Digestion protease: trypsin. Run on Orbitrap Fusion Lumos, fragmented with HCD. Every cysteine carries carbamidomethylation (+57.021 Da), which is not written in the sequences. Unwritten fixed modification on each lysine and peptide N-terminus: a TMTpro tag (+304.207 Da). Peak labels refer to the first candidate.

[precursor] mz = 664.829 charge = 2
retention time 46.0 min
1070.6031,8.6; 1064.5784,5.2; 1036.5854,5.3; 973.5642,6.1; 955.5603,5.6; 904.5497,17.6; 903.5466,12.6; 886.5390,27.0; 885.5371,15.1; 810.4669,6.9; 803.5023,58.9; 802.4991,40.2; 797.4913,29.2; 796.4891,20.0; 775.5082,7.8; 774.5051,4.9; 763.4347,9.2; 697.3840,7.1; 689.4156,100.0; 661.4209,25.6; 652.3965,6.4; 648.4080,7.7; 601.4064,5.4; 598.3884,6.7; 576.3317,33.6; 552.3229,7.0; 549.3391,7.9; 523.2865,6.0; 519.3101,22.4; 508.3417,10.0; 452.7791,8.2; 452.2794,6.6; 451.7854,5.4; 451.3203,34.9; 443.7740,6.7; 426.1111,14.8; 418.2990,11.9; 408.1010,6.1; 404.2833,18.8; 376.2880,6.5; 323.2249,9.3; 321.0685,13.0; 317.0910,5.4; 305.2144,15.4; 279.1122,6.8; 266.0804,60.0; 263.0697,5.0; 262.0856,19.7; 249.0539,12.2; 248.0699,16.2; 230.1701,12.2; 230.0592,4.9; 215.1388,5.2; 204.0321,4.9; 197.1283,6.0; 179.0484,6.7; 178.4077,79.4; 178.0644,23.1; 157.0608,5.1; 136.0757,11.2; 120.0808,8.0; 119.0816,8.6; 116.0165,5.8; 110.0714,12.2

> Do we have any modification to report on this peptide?
No, there is none to report.

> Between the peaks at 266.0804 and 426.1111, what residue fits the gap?
The two peaks differ by 160.0307; this matches cysteine (C) with carbamidomethylation, residue mass 160.0306.

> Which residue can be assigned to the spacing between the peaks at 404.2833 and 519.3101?
Measured gap 115.0268 versus residue mass 115.0269: a match to aspartate (D).

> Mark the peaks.
266.0804: y2 | 426.1111: y3 | 404.2833: b1 | 519.3101: b2 | 576.3317: b3 | 689.4156: b4 | 802.4991: b5 | 903.5466: b6 | 248.0699: y2-18 | 408.1010: y3-18 | 885.5371: b6-18 | 376.2880: a1 | 661.4209: a4 | 774.5051: a5 | 305.2144: tag ion

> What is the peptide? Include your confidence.
VDGLLTCCS
Certainty: 0.99

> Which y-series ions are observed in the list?
y2 and y3.